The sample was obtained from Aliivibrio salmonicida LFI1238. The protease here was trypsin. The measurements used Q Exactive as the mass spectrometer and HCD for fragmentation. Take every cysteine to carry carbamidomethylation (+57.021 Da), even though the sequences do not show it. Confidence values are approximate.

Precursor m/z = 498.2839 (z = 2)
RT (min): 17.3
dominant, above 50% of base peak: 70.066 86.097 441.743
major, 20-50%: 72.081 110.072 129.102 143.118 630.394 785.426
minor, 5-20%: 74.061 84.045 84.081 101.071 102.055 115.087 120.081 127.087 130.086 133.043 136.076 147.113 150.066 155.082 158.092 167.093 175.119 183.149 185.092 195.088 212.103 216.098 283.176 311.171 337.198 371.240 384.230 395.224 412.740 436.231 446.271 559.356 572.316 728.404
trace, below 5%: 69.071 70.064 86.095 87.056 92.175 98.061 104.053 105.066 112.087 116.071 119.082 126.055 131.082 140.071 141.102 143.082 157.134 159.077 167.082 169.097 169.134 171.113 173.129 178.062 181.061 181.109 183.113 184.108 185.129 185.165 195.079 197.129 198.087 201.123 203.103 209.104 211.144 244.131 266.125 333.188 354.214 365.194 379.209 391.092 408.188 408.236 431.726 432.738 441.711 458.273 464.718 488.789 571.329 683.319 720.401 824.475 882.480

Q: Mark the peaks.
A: [(175.119, "y1"), (371.240, "y3"), (458.273, "y4"), (572.316, "y5"), (728.404, "y7"), (785.426, "y8"), (882.480, "y9"), (441.743, "y9++"), (211.144, "b2"), (158.092, "y1-NH3"), (354.214, "y3-NH3"), (432.738, "y9-H2O++"), (183.149, "a2"), (127.087, "PG-CO internal"), (155.082, "PG internal"), (167.082, "SP-H2O internal"), (169.134, "PV-CO internal"), (185.092, "SP internal"), (197.129, "PV internal"), (212.103, "PGG internal"), (311.171, "PGGV internal"), (70.066, "imm(P)"), (72.081, "imm(V)"), (86.097, "imm(L/I)"), (87.056, "imm(N)"), (112.087, "imm(R-NH3)")]

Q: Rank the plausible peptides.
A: IPGGVNSPVR [99%]
Probable second peptide in the scan: GLGHAILTGR (2+), giving b2 171.113, y3 333.188, b4 365.194, b5 436.231, y4 446.271, y5 559.356, y6 630.394, y8 824.475